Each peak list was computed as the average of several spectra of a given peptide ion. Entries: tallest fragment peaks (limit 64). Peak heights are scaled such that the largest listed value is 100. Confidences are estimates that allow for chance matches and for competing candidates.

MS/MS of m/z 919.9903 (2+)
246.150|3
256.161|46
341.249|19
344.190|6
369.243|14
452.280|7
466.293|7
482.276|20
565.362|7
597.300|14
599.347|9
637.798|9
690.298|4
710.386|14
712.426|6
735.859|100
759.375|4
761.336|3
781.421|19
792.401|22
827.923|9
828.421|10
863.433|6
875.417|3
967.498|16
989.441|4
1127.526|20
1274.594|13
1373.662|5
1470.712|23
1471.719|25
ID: IAALPVFC(cam)WALDHVAR
Match confidence: 99%
Mods: carbamidomethylation on C8 | Theoretical neutral mass: 1837.9661 Da | Share of listed intensity explained: 94% | Bond coverage: 13 of 15
Ions assigned: y2 = 246.150 | y4 = 482.276 | y5 = 597.300 | y6 = 710.386 | y7 = 781.421 | y8 = 967.498 | y9 = 1127.526 | y10 = 1274.594 | y10++ = 637.798 | y11 = 1373.662 | y12 = 1470.712 | y12++ = 735.859 | y13++ = 792.401 | y14++ = 827.923 | y15++ = 863.433 | b3 = 256.161 | b4 = 369.243 | b5 = 466.293 | b6 = 565.362 | b7 = 712.426 | a4 = 341.249 | internal PVF = 344.190 | internal PVFC(cam)W = 690.298 | internal PVFC(cam)WA = 761.336 | y14++ M+1 = 828.421 | y12 M+1 = 1471.719

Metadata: In terms of species, the sample is from Zea mays. Dissociation method: CID.